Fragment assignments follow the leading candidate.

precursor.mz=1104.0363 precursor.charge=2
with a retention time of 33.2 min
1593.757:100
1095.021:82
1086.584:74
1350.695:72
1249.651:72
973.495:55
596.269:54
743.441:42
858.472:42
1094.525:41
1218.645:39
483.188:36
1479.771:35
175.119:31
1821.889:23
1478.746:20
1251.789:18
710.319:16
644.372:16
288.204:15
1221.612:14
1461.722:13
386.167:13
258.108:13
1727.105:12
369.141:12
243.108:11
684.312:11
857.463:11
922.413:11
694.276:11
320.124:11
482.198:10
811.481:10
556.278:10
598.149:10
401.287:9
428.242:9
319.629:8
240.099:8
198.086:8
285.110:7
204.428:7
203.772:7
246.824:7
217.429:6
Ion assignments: y(1) +R = 175.119; y(2) +I = 288.204; y(3) +I = 401.287; y(5) +NE = 644.372; y(6) +V = 743.441; y(7) +D = 858.472; y(8) +D = 973.495; y(9) +L = 1086.584; y(10) +Y = 1249.651; y(11) +T = 1350.695; y(12) +Q = 1478.746; y(13) +D = 1593.757; b(2) +QE = 258.108; b(3) +Q = 386.167; y(12)-NH3 = 1461.722; b(2)-H2O = 240.099; b(3)-NH3 = 369.141; b(4)-H2O = 482.198; b(4)-NH3 = 483.188; b(5)-NH3 = 596.269; b(6)-H2O = 710.319; parent-H2O^2+ = 1094.525; parent-NH3^2+ = 1095.021; QN internal = 243.108
Possible sequences:
1. QEQNLDQTYLDDVNEIIR selected as M+1, probable
PTMs: none | Formula: C93H148N26O36 | Explained intensity: 75% | Bond coverage: 14 of 17 | Order taken from the database: Q1-E2, N4-L5, N14-E15

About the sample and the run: This sample is of Homo sapiens origin. Recorded for this sample: run type: fraction series; strain: Hep3B; material: cells; health: hepatocellular carcinoma; method: Q Exactive, data-dependent LC-MS/MS; fraction: fraction 24. The technique used to fragment the peptides was HCD.